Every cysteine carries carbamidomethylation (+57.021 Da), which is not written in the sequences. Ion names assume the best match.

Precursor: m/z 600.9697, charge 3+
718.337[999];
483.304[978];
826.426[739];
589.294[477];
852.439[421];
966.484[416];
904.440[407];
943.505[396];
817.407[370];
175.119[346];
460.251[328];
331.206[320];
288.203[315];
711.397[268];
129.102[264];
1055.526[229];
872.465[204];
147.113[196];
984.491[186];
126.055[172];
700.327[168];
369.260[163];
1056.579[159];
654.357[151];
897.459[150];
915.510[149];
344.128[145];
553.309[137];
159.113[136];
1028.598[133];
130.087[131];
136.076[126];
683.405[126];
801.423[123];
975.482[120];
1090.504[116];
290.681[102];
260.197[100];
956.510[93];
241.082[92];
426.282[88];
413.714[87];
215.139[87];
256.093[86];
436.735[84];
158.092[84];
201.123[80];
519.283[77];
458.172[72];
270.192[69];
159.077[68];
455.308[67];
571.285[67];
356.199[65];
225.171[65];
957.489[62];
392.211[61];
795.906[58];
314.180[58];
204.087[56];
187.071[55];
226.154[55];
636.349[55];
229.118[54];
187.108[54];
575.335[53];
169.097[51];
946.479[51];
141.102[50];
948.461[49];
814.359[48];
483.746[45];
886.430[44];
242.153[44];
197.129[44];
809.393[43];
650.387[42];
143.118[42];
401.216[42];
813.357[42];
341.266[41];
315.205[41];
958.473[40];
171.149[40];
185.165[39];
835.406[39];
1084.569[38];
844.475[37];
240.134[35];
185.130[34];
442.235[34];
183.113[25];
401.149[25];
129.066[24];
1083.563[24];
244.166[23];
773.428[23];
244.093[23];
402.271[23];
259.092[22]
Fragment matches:
y1 +R: 175.119
y3 +GV: 331.206
y4 +E: 460.251
y5 +E: 589.294
y6 +E: 718.337
y7 +V: 817.407
y8 +S: 904.440
y9 +A: 975.482
y10 +D: 1090.504
b2 +RL: 270.192
b3 +V: 369.260
b4 +G: 426.282
b5 +G: 483.304
b5(2+): 242.153
b6(2+) +P: 290.681
b7 +M: 711.397
b7(2+): 356.199
b8 +D: 826.426
b8(2+): 413.714
b9 +A: 897.459
b10 +S: 984.491
b11 +V: 1083.563
y1-NH3: 158.092
y3-NH3: 314.180
y4-H2O: 442.235
y5-H2O: 571.285
y6-H2O: 700.327
y8-H2O: 886.430
b8-NH3: 809.393
b10-H2O: 966.484
b10-H2O(2+): 483.746
a3: 341.266
a5: 455.308
a7: 683.405
int AS: 159.077
int SV-CO: 159.113
int SV-H2O: 169.097
int DA: 187.071
int SV: 187.108
int VE-CO: 201.123
int VE: 229.118
int EE-H2O: 241.082
int EE: 259.092
int PMD: 344.128
int GPMD: 401.149
Likeliest peptide: RLVGGPMDASVEEEGVR (99%)
Modified residues: none
Precursor mass error: +2.0 ppm
Bond coverage: 14 of 16
Species: Homo sapiens
Measured neutral mass: 1799.887 Da
Order taken from the database: R1-L2, G15-V16

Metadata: Species: Homo sapiens. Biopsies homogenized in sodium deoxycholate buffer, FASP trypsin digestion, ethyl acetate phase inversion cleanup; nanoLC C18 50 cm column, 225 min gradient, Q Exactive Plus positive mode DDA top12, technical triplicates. Precursors were fragmented using HCD.